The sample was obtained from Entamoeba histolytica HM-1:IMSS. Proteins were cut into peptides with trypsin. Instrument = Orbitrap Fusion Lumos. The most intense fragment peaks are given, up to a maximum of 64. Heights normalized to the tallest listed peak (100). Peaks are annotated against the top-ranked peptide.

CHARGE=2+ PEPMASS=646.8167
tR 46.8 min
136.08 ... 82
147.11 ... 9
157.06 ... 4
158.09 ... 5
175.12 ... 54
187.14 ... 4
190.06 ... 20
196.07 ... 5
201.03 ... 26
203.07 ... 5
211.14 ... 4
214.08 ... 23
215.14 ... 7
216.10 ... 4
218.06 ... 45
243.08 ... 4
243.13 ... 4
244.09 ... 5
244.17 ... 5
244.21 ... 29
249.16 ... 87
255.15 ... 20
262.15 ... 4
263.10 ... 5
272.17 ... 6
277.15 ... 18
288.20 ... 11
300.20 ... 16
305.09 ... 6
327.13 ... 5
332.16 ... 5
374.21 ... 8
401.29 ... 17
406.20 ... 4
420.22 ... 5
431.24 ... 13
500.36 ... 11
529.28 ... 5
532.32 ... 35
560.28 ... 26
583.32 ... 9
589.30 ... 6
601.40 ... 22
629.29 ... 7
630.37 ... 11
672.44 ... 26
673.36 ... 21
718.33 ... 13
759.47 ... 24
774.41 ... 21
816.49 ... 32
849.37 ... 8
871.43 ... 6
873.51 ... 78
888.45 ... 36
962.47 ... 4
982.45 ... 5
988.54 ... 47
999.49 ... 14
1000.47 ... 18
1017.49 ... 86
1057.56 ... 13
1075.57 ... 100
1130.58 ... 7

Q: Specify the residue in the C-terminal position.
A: R (arginine).

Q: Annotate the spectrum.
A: 158.09 [y1-NH3] | 175.12 [y1] | 190.06 [a2] | 203.07 [int(SD)] | 216.10 [int(GSA)] | 218.06 [b2] | 288.20 [y2] | 305.09 [b3] | 401.29 [y3] | 500.36 [y4] | 529.28 [y11-H2O^2] | 601.40 [y5] | 672.44 [y6] | 759.47 [y7] | 816.49 [y8] | 873.51 [y9] | 988.54 [y10] | 1057.56 [y11-H2O] | 1075.57 [y11]

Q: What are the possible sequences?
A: GC[+57.0215]SDGGSATVLLR
Probability correct: 99%
Probably mixed in: YIENTIENAAR, charge 2, m/z 647.33; its peaks: 277.15 [b2] | 406.20 [b3] | 431.24 [y4] | 560.28 [y5] | 673.36 [y6] | 774.41 [y7] | 888.45 [y8] | 1017.49 [y9] | 1130.58 [y10]